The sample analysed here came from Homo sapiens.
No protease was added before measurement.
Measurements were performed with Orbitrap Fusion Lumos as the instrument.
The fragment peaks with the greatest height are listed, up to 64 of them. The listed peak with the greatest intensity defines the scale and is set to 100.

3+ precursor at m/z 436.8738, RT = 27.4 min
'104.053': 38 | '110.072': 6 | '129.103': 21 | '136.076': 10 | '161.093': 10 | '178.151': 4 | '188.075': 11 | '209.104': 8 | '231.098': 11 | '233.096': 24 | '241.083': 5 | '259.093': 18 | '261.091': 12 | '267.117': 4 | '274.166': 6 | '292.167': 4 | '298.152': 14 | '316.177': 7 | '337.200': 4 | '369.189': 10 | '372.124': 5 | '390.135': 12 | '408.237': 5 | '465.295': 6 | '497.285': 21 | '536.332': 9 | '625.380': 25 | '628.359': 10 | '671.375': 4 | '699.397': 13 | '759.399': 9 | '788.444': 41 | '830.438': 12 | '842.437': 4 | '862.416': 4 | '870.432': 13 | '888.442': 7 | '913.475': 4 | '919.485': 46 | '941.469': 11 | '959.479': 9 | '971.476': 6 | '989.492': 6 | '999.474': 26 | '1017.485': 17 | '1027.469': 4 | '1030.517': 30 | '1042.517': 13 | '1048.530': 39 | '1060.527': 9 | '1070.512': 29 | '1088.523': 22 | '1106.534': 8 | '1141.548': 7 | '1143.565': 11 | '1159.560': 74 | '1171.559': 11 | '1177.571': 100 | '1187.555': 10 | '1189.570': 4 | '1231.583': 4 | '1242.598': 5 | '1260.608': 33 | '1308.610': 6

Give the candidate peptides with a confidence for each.
MEEMYKKAHAA
ID confidence: confident, 99%

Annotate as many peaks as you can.
y10 = 1177.571 | y10-H2O = 1159.560 | y8 = 919.485 | y7 = 788.444 | y9 = 1048.530 | imm(M) = 104.053 | y9-H2O = 1030.517 | y6 = 625.380 | a2 = 233.096 | y5 = 497.285 | int EE = 259.093 | y3 = 298.152 | b2 = 261.091 | b3 = 390.135 | int EE-CO = 231.098 | imm(Y) = 136.076 | y4 = 369.189 | y2 = 161.093 | int AH = 209.104 | int KKAH = 465.295 | precursor = 1308.610 | imm(H) = 110.072 | int EE-H2O = 241.083 | b3-H2O = 372.124 | int KAHA = 408.237 | int YK = 292.167 | int KAH = 337.200

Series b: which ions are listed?
b2 and b3.